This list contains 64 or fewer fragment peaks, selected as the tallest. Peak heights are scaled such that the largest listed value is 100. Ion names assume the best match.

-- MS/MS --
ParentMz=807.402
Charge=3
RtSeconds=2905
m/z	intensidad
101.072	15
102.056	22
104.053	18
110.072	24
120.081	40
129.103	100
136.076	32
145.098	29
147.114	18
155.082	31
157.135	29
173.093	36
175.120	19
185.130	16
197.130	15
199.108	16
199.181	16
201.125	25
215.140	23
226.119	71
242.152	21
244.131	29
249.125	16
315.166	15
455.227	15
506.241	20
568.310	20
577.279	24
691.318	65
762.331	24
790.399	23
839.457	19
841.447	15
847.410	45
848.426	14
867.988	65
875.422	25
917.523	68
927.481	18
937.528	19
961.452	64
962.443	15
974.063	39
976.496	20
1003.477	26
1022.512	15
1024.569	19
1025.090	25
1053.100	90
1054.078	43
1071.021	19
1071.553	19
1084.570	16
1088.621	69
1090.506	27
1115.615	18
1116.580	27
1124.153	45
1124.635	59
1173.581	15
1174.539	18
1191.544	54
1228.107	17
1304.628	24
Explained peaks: 175.120 [y1], 506.241 [y4], 577.279 [y5], 691.318 [y6], 790.399 [y7], 847.410 [y8], 961.452 [y9], 1090.506 [y10], 1191.544 [y11], 1304.628 [y12], 762.331 [b6], 875.422 [b7], 1003.477 [b8], 102.056 [a1], 249.125 [a2], 101.072 [imm. Q], 104.053 [imm. M], 120.081 [imm. F]
What it could be:
1. EFNEELLQILTENGVNAEMAR | secure, 99%
Modifications: none; Chemical formula: C103H166N28O37S; Explained intensity: 28%; Bond coverage: 13 of 20; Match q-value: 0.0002; Protein: DUF1890 domain-containing protein (MMP0701, Q6LZC8); Residues: 108-128; Observed mass: 2419.184 Da; Residues whose order the peaks leave open: E1-L6, E18-A20

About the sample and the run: Species in the dataset: Nitratidesulfovibrio vulgaris str. Hildenborough and Methanococcus maripaludis S2. Digest: trypsin. For these measurements the instrument was Orbitrap Exploris 480 and fragmentation was done by HCD.